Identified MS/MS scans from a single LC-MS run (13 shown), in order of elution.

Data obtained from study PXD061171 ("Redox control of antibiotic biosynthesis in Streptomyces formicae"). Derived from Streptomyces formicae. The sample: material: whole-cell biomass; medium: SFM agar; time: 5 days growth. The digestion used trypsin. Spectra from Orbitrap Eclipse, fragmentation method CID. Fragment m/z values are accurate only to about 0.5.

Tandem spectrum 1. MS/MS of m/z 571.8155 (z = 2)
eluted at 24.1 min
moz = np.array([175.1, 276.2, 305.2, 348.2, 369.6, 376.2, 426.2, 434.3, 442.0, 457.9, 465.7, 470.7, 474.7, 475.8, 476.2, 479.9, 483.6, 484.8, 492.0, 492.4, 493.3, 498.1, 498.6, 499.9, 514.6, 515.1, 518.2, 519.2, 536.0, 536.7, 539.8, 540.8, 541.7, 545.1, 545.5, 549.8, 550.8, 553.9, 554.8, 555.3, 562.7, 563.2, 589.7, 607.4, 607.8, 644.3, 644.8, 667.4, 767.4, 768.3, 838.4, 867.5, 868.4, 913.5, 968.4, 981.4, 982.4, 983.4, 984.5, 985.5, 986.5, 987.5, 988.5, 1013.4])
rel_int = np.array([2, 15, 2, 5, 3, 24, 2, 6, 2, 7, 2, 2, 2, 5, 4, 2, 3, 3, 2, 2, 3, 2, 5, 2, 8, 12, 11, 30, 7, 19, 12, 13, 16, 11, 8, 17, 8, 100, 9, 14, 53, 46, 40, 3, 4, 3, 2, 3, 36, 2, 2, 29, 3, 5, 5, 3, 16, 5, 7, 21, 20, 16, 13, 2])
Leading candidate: [+304.2071]-APGHAETR
P(correct): 95%
Calculated monoisotopic mass: 1141.6165 Da; Intensity explained: 25%; Organism: Streptomyces formicae; Precursor neutral mass: 1141.616 Da
Explained peaks: 175.1 y1 +R, 276.2 y2 +T, 476.2 y4 +AE, 767.4 y7 +PGH, 376.2 b1 +[+304.2071]-A, 667.4 b4 +PGH, 867.5 b6 +AE, 968.4 b7 +T, 348.2 a1, 562.7 parent-18^2+, 768.3 y7 iso1, 868.4 b6 iso1

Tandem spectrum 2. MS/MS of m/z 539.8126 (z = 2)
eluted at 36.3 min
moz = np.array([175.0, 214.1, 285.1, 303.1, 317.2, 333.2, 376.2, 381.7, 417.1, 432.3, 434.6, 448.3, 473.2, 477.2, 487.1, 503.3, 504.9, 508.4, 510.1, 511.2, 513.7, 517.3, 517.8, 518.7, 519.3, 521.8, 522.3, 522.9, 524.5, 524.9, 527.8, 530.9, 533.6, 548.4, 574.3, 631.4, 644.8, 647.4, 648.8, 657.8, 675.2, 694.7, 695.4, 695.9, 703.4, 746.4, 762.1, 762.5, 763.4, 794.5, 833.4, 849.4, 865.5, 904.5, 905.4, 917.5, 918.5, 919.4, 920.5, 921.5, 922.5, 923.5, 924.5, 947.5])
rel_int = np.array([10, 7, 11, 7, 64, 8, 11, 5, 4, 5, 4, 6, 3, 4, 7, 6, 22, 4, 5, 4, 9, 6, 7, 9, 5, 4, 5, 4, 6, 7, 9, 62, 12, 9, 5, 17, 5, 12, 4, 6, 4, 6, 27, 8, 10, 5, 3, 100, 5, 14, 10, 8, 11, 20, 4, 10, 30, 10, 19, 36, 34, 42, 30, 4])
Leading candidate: [+304.2071]-ATAVDAAR
P(correct): 98%
Calculated monoisotopic mass: 1077.6103 Da; Intensity explained: 38%; Organism: Streptomyces formicae; Precursor neutral mass: 1077.611 Da
Explained peaks: 175.0 y1 +R, 317.2 y3 +AA, 432.3 y4 +D, 703.4 y7 +TAV, 376.2 b1 +[+304.2071]-A, 477.2 b2 +T, 548.4 b3 +A, 647.4 b4 +V, 762.5 b5 +D, 833.4 b6 +A, 904.5 b7 +A, 530.9 parent-18^2+, 763.4 b5 iso1, 905.4 b7 iso1

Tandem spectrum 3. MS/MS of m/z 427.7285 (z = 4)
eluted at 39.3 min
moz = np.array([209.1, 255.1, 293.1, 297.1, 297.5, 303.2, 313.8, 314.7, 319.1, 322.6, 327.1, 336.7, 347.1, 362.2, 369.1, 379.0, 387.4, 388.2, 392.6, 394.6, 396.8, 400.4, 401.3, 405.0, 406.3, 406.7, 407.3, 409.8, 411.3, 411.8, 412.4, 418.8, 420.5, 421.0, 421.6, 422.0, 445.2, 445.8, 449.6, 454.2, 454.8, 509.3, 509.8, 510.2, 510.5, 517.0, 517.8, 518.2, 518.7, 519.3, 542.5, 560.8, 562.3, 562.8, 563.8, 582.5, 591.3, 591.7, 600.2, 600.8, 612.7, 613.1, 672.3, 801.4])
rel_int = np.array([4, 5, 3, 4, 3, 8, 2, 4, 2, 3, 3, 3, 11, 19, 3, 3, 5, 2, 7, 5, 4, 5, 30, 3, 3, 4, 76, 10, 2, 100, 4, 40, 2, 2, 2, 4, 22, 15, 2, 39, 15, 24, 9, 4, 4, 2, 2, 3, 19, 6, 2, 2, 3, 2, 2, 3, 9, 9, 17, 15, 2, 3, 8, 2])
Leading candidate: [+304.2071]-GM[+15.9949]YELRPGHTAR
P(correct): 99%
Calculated monoisotopic mass: 1706.8847 Da; Intensity explained: 28%; Organism: Streptomyces formicae; Precursor neutral mass: 1706.885 Da
Explained peaks: 347.1 y3 +TAR, 454.2 y8^2+, 518.7 y9^2+ +E, 600.2 y10^2+ +Y, 362.2 b1 +[+304.2071]-G, 509.3 b2 +M[+15.9949], 672.3 b3 +Y, 801.4 b4 +E, 445.2 y8-18^2+, 509.8 y9-18^2+, 591.3 y10-18^2+

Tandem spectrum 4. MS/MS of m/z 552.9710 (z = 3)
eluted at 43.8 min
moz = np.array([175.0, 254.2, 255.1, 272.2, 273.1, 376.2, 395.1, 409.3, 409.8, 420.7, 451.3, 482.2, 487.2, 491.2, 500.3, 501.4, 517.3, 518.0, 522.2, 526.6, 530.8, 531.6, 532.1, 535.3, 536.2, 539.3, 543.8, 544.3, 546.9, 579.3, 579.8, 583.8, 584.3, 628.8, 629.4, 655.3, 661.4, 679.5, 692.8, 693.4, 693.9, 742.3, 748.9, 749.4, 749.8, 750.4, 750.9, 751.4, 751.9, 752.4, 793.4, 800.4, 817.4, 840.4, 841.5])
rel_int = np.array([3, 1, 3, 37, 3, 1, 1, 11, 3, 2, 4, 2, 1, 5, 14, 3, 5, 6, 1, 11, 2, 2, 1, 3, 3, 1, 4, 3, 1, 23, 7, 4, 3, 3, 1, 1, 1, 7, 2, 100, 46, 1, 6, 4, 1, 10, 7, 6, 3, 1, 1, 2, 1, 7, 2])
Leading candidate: [+304.2071]-GELGRPGADVEPR
P(correct): 99%
Calculated monoisotopic mass: 1655.8916 Da; Intensity explained: 55%; Organism: Streptomyces formicae; Precursor neutral mass: 1655.891 Da
Explained peaks: 175.0 y1 +R, 272.2 y2 +P, 500.3 y4 +VE, 840.4 y8, 583.8 y11^2+ +LGR, 491.2 b2 +[+304.2071]-GE, 409.3 b5^2+ +LGR, 579.3 b9^2+, 628.8 b10^2+ +V, 693.4 b11^2+ +E, 255.1 y2-17, 501.4 y4 iso1, 841.5 y8 iso1

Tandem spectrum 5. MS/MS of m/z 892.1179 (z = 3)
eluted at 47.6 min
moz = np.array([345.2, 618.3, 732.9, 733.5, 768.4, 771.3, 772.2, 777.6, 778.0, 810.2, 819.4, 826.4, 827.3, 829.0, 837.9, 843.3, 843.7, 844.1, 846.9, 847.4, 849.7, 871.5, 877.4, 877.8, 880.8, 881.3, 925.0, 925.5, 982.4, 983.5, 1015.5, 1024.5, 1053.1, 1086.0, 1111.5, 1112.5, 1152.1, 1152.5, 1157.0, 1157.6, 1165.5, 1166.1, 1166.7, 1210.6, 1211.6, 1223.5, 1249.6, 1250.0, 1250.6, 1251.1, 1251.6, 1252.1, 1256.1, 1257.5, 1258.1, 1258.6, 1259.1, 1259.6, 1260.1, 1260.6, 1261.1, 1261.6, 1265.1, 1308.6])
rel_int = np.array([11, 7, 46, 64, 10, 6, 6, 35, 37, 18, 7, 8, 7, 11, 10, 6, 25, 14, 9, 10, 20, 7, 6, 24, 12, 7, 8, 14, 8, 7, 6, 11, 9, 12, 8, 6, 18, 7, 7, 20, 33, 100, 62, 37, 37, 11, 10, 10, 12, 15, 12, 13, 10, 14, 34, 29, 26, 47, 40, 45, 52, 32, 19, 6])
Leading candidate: [+304.2071]-AERPAATYANDVERPTGPEPTQ
P(correct): 90%
Calculated monoisotopic mass: 2673.3319 Da; Intensity explained: 28%; Organism: Streptomyces formicae; Precursor neutral mass: 2673.332 Da
Explained peaks: 345.2 y3 +PTQ, 826.4 y8, 982.4 y9 +R, 1111.5 y10 +E, 1210.6 y11 +V, 1086.0 y20^2+, 618.3 b9^2+, 732.9 b11^2+ +ND, 847.4 b13^2+ +VE, 925.0 b14^2+ +R, 1024.5 b16^2+ +PT, 1166.1 b19^2+ +GPE, 777.6 b19^3+, 1265.1 b21^2+ +PT, 843.7 b21^3+, 1308.6 y12-17, 1112.5 y10 iso1

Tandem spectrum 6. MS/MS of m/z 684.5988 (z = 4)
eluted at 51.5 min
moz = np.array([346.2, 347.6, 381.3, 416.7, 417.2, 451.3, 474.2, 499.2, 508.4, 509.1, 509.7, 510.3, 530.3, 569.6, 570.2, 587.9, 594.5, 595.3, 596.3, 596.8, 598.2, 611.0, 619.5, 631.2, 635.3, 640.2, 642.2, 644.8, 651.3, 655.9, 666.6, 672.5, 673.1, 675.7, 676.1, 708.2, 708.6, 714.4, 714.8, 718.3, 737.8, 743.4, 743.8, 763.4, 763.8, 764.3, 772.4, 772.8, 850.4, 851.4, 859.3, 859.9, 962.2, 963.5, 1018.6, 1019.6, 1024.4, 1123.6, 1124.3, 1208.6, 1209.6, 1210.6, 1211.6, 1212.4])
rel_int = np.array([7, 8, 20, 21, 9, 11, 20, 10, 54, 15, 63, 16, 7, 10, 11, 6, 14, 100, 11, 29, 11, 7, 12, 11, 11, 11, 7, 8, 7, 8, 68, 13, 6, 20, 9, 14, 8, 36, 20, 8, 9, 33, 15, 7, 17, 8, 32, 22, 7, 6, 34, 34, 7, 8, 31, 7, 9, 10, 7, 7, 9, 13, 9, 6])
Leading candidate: [+304.2071]-VGASAAADAPANGDAPGNDDVSGK[+304.2071]
P(correct): 90%
Calculated monoisotopic mass: 2734.3655 Da; Intensity explained: 36%; Organism: Streptomyces formicae; Precursor neutral mass: 2734.366 Da
Explained peaks: 451.3 y1 +K[+304.2071], 508.4 y2 +G, 595.3 y3 +S, 596.8 y9^2+, 718.3 y12^2+ +GDA, 859.3 y15^2+ +PAN, 619.5 b4, 1018.6 b9, 772.4 b15^2+, 850.4 y15-18^2+, 672.5 b5-18, 743.4 b6-18, 763.4 b15-18^2+, 596.3 y3 iso1, 1019.6 b9 iso1

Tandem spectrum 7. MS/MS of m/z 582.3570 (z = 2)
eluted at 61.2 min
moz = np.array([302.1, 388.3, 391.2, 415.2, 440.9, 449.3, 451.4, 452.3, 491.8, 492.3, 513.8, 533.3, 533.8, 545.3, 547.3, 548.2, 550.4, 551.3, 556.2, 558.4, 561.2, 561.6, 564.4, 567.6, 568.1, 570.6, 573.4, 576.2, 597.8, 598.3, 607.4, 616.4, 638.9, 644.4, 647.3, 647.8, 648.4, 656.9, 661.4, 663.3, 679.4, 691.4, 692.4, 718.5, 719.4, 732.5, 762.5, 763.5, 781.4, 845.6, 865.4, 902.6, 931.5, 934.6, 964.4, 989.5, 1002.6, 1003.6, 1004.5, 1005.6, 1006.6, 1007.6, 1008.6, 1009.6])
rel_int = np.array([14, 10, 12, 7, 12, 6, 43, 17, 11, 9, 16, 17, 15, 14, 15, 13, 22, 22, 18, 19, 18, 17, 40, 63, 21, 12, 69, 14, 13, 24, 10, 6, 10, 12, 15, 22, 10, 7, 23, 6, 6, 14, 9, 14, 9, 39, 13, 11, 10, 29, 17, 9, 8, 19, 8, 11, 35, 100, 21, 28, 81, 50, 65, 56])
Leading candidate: [+304.2071]-GSVLAIGSR
P(correct): 90%
Calculated monoisotopic mass: 1162.6995 Da; Intensity explained: 15%; Organism: Streptomyces formicae; Precursor neutral mass: 1162.699 Da
Explained peaks: 616.4 y6, 449.3 b2 +[+304.2071]-GS, 661.4 b4 +VL, 732.5 b5 +A, 845.6 b6 +I, 902.6 b7 +G, 989.5 b8 +S, 302.1 y3-17, 415.2 y4-17, 573.4 parent-18^2+

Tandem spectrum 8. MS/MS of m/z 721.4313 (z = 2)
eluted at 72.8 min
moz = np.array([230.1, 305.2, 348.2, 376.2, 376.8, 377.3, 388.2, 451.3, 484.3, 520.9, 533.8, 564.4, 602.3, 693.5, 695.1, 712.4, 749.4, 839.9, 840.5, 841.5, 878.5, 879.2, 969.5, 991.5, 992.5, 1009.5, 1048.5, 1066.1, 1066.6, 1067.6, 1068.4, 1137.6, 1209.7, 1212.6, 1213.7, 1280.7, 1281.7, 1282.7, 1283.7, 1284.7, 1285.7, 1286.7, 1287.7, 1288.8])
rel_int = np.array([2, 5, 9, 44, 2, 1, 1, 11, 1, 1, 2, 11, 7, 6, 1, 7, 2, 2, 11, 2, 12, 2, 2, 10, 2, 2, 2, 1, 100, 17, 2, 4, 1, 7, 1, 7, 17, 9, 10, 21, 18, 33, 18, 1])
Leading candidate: [+304.2071]-APEFELK[+304.2071]
P(correct): 99%
Calculated monoisotopic mass: 1440.8474 Da; Intensity explained: 59%; Organism: Streptomyces formicae; Precursor neutral mass: 1440.848 Da
Explained peaks: 451.3 y1 +K[+304.2071], 564.4 y2 +L, 693.5 y3 +E, 840.5 y4 +F, 1066.6 y6 +PE, 376.2 b1 +[+304.2071]-A, 602.3 b3 +PE, 749.4 b4 +F, 878.5 b5 +E, 991.5 b6 +L, 1048.5 y6-18, 348.2 a1, 712.4 parent-18^2+, 841.5 y4 iso1, 992.5 b6 iso1, 1067.6 y6 iso1

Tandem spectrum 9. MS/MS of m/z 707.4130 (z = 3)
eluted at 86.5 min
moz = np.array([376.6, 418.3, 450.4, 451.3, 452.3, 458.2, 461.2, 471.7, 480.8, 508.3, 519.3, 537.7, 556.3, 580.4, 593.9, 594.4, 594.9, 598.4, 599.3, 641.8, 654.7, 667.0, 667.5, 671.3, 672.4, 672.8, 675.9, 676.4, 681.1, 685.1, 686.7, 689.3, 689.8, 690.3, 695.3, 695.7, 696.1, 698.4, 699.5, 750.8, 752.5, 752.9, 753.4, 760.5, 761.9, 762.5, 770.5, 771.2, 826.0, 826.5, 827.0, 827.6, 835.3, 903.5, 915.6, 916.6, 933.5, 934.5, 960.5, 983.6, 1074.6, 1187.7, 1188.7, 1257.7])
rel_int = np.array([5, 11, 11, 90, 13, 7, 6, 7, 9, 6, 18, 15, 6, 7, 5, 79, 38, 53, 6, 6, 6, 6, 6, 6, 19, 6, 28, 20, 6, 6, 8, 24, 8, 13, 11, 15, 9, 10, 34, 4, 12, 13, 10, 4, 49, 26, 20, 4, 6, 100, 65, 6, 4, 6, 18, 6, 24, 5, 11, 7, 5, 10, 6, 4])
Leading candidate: [+304.2071]-ITPGSTVNIYATFK[+304.2071]
P(correct): 99%
Calculated monoisotopic mass: 2119.2174 Da; Intensity explained: 60%; Organism: Streptomyces formicae; Precursor neutral mass: 2119.217 Da
Explained peaks: 451.3 y1 +K[+304.2071], 598.4 y2 +F, 699.5 y3 +T, 770.5 y4 +A, 933.5 y5 +Y, 681.1 y9^2+, 418.3 b1 +[+304.2071]-I, 519.3 b2 +T, 760.5 b5 +PGS, 960.5 b7 +TV, 480.8 b7^2+, 1074.6 b8 +N, 537.7 b8^2+, 1187.7 b9 +I, 594.4 b9^2+, 675.9 b10^2+ +Y, 761.9 b12^2+ +AT, 580.4 y2-18, 915.6 y5-18, 667.0 b10-18^2+, 826.5 b13-18^2+, 752.9 y11^2+ or b12-18^2+, 452.3 y1 iso1, 599.3 y2 iso1, 934.5 y5 iso1, 1188.7 b9 iso1

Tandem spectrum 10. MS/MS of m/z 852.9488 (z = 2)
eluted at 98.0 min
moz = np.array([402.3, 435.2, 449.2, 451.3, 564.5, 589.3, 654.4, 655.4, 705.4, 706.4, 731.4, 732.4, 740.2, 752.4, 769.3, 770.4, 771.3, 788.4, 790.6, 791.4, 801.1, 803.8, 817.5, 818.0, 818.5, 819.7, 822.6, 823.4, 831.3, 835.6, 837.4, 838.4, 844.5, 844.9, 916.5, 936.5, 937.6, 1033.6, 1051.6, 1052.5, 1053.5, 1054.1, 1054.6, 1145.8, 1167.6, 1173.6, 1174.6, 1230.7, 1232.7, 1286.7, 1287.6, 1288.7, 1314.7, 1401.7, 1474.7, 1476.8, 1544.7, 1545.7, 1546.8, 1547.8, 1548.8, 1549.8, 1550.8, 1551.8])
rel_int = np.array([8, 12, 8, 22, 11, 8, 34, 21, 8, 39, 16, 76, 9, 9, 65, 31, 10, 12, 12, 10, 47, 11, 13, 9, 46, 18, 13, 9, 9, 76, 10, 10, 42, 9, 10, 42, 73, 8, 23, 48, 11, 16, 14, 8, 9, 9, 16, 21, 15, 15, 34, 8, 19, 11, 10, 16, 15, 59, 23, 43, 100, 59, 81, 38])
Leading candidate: [+304.2071]-SFDDVFTGLPFR
P(correct): 90%
Calculated monoisotopic mass: 1703.8844 Da; Intensity explained: 15%; Organism: Streptomyces formicae; Precursor neutral mass: 1703.883 Da
Explained peaks: 589.3 y5, 837.4 y7 +FT, 936.5 y8 +V, 1051.6 y9 +D, 654.4 b3 +[+304.2071]-SFD, 769.3 b4 +D, 1173.6 b8, 1286.7 b9 +L, 1033.6 y9-18, 770.4 b4 iso1

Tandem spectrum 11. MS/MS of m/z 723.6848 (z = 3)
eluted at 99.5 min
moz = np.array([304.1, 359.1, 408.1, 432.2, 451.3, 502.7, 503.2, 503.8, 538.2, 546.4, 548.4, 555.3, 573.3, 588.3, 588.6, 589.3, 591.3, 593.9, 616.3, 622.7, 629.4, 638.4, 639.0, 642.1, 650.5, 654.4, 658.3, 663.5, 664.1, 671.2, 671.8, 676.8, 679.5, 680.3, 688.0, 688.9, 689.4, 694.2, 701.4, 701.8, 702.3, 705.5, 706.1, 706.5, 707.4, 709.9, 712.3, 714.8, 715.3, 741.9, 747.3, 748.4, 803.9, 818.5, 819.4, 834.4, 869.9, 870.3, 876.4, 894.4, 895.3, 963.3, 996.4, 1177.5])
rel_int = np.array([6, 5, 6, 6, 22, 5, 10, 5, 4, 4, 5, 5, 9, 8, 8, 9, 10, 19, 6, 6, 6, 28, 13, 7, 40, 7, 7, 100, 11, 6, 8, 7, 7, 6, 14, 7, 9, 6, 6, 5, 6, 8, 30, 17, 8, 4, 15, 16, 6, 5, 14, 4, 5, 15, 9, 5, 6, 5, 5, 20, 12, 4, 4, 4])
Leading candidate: [+304.2071]-DLGDIWGDVFDEAQER
P(correct): 90%
Calculated monoisotopic mass: 2168.0347 Da; Intensity explained: 23%; Organism: Streptomyces formicae; Precursor neutral mass: 2168.033 Da
Explained peaks: 304.1 y2 +ER, 432.2 y3 +Q, 503.2 y4 +A, 747.3 y6 +DE, 894.4 y7 +F, 705.5 b4, 818.5 b5 +I, 589.3 b8^2+ +WGD, 638.4 b9^2+ +V, 712.3 b10^2+ +F, 876.4 y7-18, 748.4 y6 iso1, 819.4 b5 iso1, 895.3 y7 iso1

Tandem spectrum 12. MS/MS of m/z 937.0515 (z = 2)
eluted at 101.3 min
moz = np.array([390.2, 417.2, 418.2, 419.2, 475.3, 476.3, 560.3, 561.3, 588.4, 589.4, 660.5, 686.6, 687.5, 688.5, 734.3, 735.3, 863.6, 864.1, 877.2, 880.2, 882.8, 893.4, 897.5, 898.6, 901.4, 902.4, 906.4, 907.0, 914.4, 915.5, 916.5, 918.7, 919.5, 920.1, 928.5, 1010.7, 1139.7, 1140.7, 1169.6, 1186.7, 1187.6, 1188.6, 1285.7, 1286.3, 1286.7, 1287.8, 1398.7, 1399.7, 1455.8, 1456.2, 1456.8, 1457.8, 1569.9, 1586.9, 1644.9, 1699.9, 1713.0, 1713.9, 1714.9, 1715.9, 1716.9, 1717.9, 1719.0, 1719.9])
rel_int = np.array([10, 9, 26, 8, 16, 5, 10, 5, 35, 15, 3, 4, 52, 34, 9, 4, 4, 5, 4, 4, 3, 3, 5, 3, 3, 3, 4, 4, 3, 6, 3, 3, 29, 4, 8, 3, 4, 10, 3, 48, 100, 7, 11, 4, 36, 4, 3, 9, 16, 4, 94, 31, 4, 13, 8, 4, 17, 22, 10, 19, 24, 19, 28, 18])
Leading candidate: [+304.2071]-IGIVPLLETTDELR
P(correct): 99%
Calculated monoisotopic mass: 1872.0893 Da; Intensity explained: 46%; Organism: Streptomyces formicae; Precursor neutral mass: 1872.088 Da
Explained peaks: 417.2 y3 +ELR, 734.3 y6 +TTD, 1186.7 y10, 1285.7 y11 +V, 1398.7 y12 +I, 1455.8 y13 +G, 418.2 b1 +[+304.2071]-I, 475.3 b2 +G, 588.4 b3 +I, 687.5 b4 +V, 897.5 b6 +PL, 1010.7 b7 +L, 1139.7 b8 +E, 1456.8 b11 +TTD, 1169.6 y10-17, 390.2 a1, 560.3 a3, 419.2 b1 iso1, 476.3 b2 iso1, 589.4 b3 iso1, 735.3 y6 iso1, 898.6 b6 iso1, 1457.8 b11 iso1

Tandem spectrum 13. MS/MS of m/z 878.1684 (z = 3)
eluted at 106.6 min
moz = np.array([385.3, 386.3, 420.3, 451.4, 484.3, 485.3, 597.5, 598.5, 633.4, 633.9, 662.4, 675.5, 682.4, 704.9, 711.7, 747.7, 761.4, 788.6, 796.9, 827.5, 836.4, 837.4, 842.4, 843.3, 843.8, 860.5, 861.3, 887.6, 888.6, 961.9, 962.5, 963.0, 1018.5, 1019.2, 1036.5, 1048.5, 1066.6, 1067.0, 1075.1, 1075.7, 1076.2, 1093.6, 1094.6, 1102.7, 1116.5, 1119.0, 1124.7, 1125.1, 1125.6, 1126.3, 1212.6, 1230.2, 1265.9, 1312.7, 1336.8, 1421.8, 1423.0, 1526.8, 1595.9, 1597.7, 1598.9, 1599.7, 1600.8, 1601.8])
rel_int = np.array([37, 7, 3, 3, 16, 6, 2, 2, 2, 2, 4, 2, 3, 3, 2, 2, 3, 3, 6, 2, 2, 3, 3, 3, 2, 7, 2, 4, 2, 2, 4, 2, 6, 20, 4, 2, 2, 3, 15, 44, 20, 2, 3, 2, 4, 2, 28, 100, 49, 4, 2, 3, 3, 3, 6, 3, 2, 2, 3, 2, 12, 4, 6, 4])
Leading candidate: [+304.2071]-SVLALVTNYGVEQDELLVPLR
P(correct): 90%
Calculated monoisotopic mass: 2631.4808 Da; Intensity explained: 28%; Organism: Streptomyces formicae; Precursor neutral mass: 2631.483 Da
Explained peaks: 385.3 y3 +PLR, 484.3 y4 +V, 597.5 y5 +L, 420.3 y7^2+ +EL, 675.5 b4, 788.6 b5 +L, 887.6 b6 +V, 1102.7 b8 +TN, 1265.9 b9 +Y, 1421.8 b11 +GV, 1018.5 b16^2+, 1075.1 b17^2+ +L, 1124.7 b18^2+ +V, 386.3 y3 iso1, 485.3 y4 iso1, 888.6 b6 iso1, 1423.0 b11 iso1